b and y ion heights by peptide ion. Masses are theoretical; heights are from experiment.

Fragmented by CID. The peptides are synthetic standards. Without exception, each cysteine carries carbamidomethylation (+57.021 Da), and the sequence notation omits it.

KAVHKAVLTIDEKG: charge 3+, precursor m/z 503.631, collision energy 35
200.139 2 b_2
204.134 6 y_2
281.148 10 y_5++
282.684 13 b_5++
299.208 4 b_3
318.203 10 b_6++
331.671 3 y_6++
333.177 40 y_3
367.737 31 b_7++
424.279 64 b_8++
436.267 16 b_4
448.204 17 y_4
473.266 13 y_9++
474.803 21 b_9++
531.345 17 b_10++
537.314 8 y_10++
561.288 21 y_5
564.362 6 b_5
588.859 100 b_11++
605.843 6 y_11++
635.399 7 b_6
653.380 53 b_12++
655.377 24 y_12++
662.336 41 y_6
690.896 40 y_13++
717.427 4 b_13++
734.467 7 b_7
775.420 23 y_7
847.551 5 b_8
874.488 10 y_8
945.525 9 y_9
948.599 1 b_9
1073.620 2 y_10
1176.710 1 b_11

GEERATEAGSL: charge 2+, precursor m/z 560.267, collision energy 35
187.071 2 b_2
219.134 14 y_2
272.130 1 b_5++
276.155 12 y_3
316.114 1 b_3
347.193 17 y_4
387.175 1 b_7++
422.693 3 b_8++
451.204 7 b_9++
467.235 5 y_9++
472.215 21 b_4
476.235 10 y_5
494.720 100 b_10++
531.757 1 y_10++
543.252 8 b_5
577.283 4 y_6
644.300 21 b_6
648.320 3 y_7
773.342 55 b_7
804.421 2 y_8
844.380 46 b_8
901.401 31 b_9
933.464 3 y_9
988.433 16 b_10

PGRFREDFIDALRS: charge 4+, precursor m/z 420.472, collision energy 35
131.579 1 y_2++
155.081 1 b_2
156.095 1 b_3++
188.121 1 y_3++
205.456 1 b_5+++
223.640 5 y_4++
248.470 1 b_6+++
262.151 17 y_2
281.153 9 y_5++
286.812 6 b_7+++
307.680 1 b_5++
311.183 1 b_3
335.835 5 b_8+++
337.695 1 y_6++
372.201 1 b_6++
373.530 16 b_9+++
375.235 20 y_3
411.872 44 b_10+++
429.714 5 b_7++
435.551 15 b_11+++
446.272 18 y_4
458.251 36 b_4
468.743 1 y_8++
473.246 1 b_12+++
503.249 100 b_8++
525.279 3 b_13+++
533.264 1 y_9++
559.791 34 b_9++
561.299 43 y_5
611.315 1 y_10++
614.352 1 b_5
617.304 17 b_10++
652.823 4 b_11++
674.383 1 y_6
709.365 1 b_12++
743.395 1 b_6
821.452 1 y_7

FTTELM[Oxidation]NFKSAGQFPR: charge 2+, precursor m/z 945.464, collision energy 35
272.172 5 y_2
419.240 13 y_3
479.214 5 b_4
519.280 1 y_9++
547.299 9 y_4
576.301 2 y_10++
592.298 7 b_5
604.320 36 y_5
608.289 2 b_10++
643.808 1 b_11++
649.819 10 y_11++
672.319 2 b_12++
675.357 39 y_6
706.361 17 y_12++
736.348 4 b_13++
739.333 18 b_6
762.389 100 y_7
770.882 13 y_13++
821.406 28 y_14++
853.376 10 b_7
858.409 10 b_15++
871.930 30 y_15++
890.484 55 y_8
1000.444 16 b_8
1037.553 30 y_9
1128.539 6 b_9
1151.596 50 y_10
1215.571 10 b_10
1286.609 14 b_11
1298.631 28 y_11
1343.630 6 b_12
1411.715 16 y_12
1471.689 7 b_13
1540.758 6 y_13
1618.757 12 b_14
1641.805 4 y_14
1715.810 4 b_15
1742.853 5 y_15

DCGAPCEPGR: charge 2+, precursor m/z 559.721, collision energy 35
175.119 1 y_1
232.140 1 y_2
276.065 7 b_2
329.193 14 y_3
333.086 17 b_3
358.163 3 y_6++
393.682 1 y_7++
404.123 45 b_4
422.193 1 y_8++
458.236 3 y_4
501.176 2 b_5
502.208 4 y_9++
618.266 2 y_5
661.207 2 b_6
715.319 100 y_6
786.356 3 y_7
790.249 11 b_7
843.378 17 y_8
887.302 1 b_8
944.324 1 b_9
1003.408 1 y_9

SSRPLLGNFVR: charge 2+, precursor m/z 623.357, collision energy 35
175.071 1 b_2
175.119 1 y_1
271.158 1 b_5++
274.187 2 y_2
331.172 26 b_3
353.206 1 y_6++
356.211 1 b_7++
413.233 2 b_8++
421.256 3 y_3
428.225 1 b_4
458.274 7 y_8++
486.767 9 b_9++
535.299 4 y_4
536.301 8 b_10++
536.325 8 y_9++
541.309 4 b_5
579.841 5 y_10++
592.320 22 y_5
654.393 6 b_6
705.404 12 y_6
711.415 2 b_7
818.488 5 y_7
825.458 10 b_8
915.541 100 y_8
972.526 14 b_9
1071.595 26 b_10
1071.642 26 y_9

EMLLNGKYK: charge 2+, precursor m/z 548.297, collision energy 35
248.150 16 y_4++
261.090 29 b_2
305.171 1 y_5++
310.176 24 y_2
361.713 10 y_6++
374.174 31 b_3
418.255 45 y_7++
438.271 3 y_3
475.244 9 b_8++
483.776 89 y_8++
487.258 14 b_4
495.293 65 y_4
601.301 8 b_5
609.336 100 y_5
658.323 4 b_6
722.420 95 y_6
786.418 7 b_7
835.504 89 y_7
949.481 44 b_8
966.544 9 y_8

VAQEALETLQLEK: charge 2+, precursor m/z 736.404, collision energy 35
276.155 11 y_2
299.171 7 b_3
389.239 34 y_3
428.214 10 b_4
499.251 36 b_5
517.298 82 y_4
587.322 1 y_10++
612.335 57 b_6
630.382 36 y_5
651.351 42 y_11++
686.870 7 y_12++
731.430 15 y_6
741.378 4 b_7
842.425 28 b_8
860.472 100 y_7
955.509 52 b_9
973.556 75 y_8
1044.594 37 y_9
1083.568 35 b_10
1173.636 28 y_10
1196.652 25 b_11
1301.695 3 y_11
1325.695 45 b_12
1372.732 1 y_12

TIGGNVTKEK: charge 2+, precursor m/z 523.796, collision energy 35
147.113 1 y_1
215.139 10 b_2
272.160 2 b_3
276.155 3 y_2
329.182 2 b_4
359.708 2 y_6++
386.222 2 b_8++
388.219 2 y_7++
404.250 5 y_3
416.730 66 y_8++
443.225 2 b_5
450.743 6 b_9++
473.272 7 y_9++
505.298 34 y_4
542.293 1 b_6
604.366 5 y_5
643.341 2 b_7
718.409 4 y_6
771.436 3 b_8
775.431 6 y_7
832.452 100 y_8
900.479 7 b_9
945.536 1 y_9

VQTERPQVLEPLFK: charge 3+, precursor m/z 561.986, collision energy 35
204.136 1 y_3++
228.134 6 b_2
252.663 1 y_4++
294.181 1 y_2
307.666 1 b_5++
317.184 1 y_5++
329.182 1 b_3
356.193 1 b_6++
373.726 1 y_6++
420.222 1 b_7++
423.260 1 y_7++
458.225 1 b_4
469.756 1 b_8++
487.289 1 y_8++
504.318 2 y_4
526.298 1 b_9++
535.816 1 y_9++
590.820 1 b_10++
613.866 2 y_10++
614.326 2 b_5
633.361 1 y_5
639.346 1 b_11++
678.388 9 y_11++
695.888 1 b_12++
711.378 1 b_6
728.912 100 y_12++
746.445 1 y_6
792.941 4 y_13++
839.437 1 b_7
845.513 1 y_7
938.505 1 b_8
973.572 1 y_8
1051.589 1 b_9
1070.625 1 y_9
1180.632 1 b_10

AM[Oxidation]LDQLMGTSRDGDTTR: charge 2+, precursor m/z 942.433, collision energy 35
276.167 1 y_2
377.214 45 y_3
447.191 1 b_4
454.215 2 y_8++
492.241 4 y_4
549.263 67 y_5
575.249 2 b_5
598.770 3 y_11++
655.312 3 y_12++
664.290 11 y_6
688.333 4 b_6
719.341 100 y_13++
754.329 3 b_14++
776.855 8 y_14++
819.374 6 b_7
820.391 8 y_7
855.377 4 b_16++
876.395 11 b_8
907.423 10 y_8
1008.470 7 y_9
1065.492 3 y_10
1196.532 3 y_11
1220.576 5 b_11
1309.616 1 y_12
1335.603 48 b_12
1392.625 4 b_13
1507.652 31 b_14
1552.702 6 y_14
1709.747 4 b_16

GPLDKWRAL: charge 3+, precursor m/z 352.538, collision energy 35
132.102 1 y_1
155.081 6 b_2
180.124 1 y_3++
203.139 1 y_2
256.147 1 b_5++
268.166 1 b_3
273.163 1 y_4++
337.211 9 y_5++
359.240 2 y_3
383.193 1 b_4
394.724 11 y_6++
427.238 1 b_7++
451.266 100 y_7++
462.756 4 b_8++
499.793 4 y_8++
511.287 1 b_5
545.319 3 y_4
673.414 1 y_5
697.367 1 b_6
788.441 1 y_6